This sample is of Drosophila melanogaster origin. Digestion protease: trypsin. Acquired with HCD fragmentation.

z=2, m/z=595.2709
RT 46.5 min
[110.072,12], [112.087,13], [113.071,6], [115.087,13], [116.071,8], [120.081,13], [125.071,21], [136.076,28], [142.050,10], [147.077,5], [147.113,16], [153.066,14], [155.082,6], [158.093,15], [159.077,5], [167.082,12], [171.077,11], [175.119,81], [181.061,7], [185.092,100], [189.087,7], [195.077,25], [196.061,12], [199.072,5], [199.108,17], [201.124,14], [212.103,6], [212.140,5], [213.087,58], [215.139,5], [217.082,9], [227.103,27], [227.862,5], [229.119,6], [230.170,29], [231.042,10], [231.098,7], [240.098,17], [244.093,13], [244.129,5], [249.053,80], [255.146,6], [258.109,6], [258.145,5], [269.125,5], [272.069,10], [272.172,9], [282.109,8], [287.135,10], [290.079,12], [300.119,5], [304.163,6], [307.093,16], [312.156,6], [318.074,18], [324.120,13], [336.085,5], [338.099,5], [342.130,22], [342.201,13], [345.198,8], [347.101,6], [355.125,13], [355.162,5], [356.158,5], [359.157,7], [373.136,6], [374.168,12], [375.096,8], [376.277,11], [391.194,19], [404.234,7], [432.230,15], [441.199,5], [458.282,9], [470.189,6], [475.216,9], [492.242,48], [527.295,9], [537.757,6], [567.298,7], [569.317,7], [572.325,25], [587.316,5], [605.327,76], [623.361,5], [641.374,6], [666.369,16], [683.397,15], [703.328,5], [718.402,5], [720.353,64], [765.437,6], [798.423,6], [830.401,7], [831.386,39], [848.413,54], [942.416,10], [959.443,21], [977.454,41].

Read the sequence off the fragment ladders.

In neutral form, the 2+ precursor at m/z 595.2709 has a mass of 1188.527 Da.

Start at 19.018 (water plus a proton) and follow the y series from the C-terminus:
y1 175.119: +156.101 = R
y2 304.163: +129.044 = E
y3 391.194: +87.031 = S
y4 492.242: +101.048 = T
y5 605.327: +113.085 = L/I
y6 720.353: +115.026 = D
y7 848.413: +128.060 = Q
y8 977.454: +129.041 = E
Final y -> MH+: 212.08 = a gap, perhaps D + P

b ladder (N-terminus first), start = proton (1.007):
b2 213.087: +212.080 = a gap, perhaps D + P
b3 342.130: +129.043 = E
b4 470.189: +128.059 = Q

These steps get as far as <212.080>EQDLTSER, leaving the gaps open. L is written for L/I.

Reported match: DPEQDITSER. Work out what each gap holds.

DP weighs 212.080, for the gap of 212.080.
Whole peptide: calculated 1188.526 Da, measured 1188.527.

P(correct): 0.99
Ions assigned:
* 175.119 = y1
* 304.163 = y2
* 391.194 = y3
* 492.242 = y4
* 605.327 = y5
* 720.353 = y6
* 848.413 = y7
* 977.454 = y8
* 537.757 = y9²⁺
* 213.087 = b2
* 342.130 = b3
* 470.189 = b4
* 158.093 = y1-NH3
* 287.135 = y2-NH3
* 374.168 = y3-NH3
* 475.216 = y4-NH3
* 587.316 = y5-H2O
* 703.328 = y6-NH3
* 830.401 = y7-H2O
* 831.386 = y7-NH3
* 959.443 = y8-H2O
* 195.077 = b2-H2O
* 324.120 = b3-H2O
* 185.092 = a2
* 171.077 = TS-H2O internal
* 189.087 = TS internal
* 199.072 = SE-H2O internal
* 199.108 = PE-CO internal
* 201.124 = DI-CO internal
* 215.139 = IT internal
* 217.082 = SE internal
* 227.103 = PE internal
* 229.119 = DI internal
* 240.098 = EQ-H2O internal
* 244.093 = QD internal
* 258.109 = EQ internal
* 355.125 = EQD-H2O internal
* 355.162 = PEQ internal
* 373.136 = EQD internal
* 112.087 = R-NH3 immonium